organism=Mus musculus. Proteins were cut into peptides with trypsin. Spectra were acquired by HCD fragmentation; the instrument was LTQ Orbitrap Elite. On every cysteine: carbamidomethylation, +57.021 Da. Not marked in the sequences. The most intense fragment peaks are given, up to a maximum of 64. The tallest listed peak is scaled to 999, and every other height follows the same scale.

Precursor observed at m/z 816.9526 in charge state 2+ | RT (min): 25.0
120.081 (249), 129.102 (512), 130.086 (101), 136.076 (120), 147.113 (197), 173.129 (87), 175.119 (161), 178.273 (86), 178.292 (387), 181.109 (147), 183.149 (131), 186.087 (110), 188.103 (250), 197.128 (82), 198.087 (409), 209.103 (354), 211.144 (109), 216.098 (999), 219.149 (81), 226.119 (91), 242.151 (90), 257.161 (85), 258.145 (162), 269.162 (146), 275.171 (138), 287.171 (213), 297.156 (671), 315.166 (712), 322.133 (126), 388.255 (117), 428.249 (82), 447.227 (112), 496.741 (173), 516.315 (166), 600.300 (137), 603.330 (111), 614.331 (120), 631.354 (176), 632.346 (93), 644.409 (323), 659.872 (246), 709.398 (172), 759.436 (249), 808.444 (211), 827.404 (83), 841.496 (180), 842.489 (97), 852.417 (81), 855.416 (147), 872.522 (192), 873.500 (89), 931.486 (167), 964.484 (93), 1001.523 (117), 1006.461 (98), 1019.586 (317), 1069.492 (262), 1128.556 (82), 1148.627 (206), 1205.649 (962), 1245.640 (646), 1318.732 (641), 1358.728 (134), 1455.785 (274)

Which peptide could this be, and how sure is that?
NTVLGEFIDKQLQK (0.99)

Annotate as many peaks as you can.
120.08,Imm-F
129.10,y1-H2O
130.09,y1-NH3
147.11,y1
188.10,a2
198.09,b2-H2O
216.10,b2
242.15,QL internal
257.16,y2-H2O
258.15,y2-NH3
275.17,y2
287.17,a3
297.16,b3-H2O
315.17,b3
388.26,y3
428.25,b4
516.32,y4
603.33,y10++
644.41,y5
659.87,y11++
709.40,y12++
759.44,y6
808.44,precursor-NH3++
872.52,y7
1019.59,y8
1148.63,y9
1205.65,y10
1245.64,b11
1318.73,y11
1358.73,b12

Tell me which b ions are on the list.
b2, b3, b4, b11 and b12.

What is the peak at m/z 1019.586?
Peak m/z 1019.586 -> y8: the last 8 residues (FIDKQLQK), charge 1+.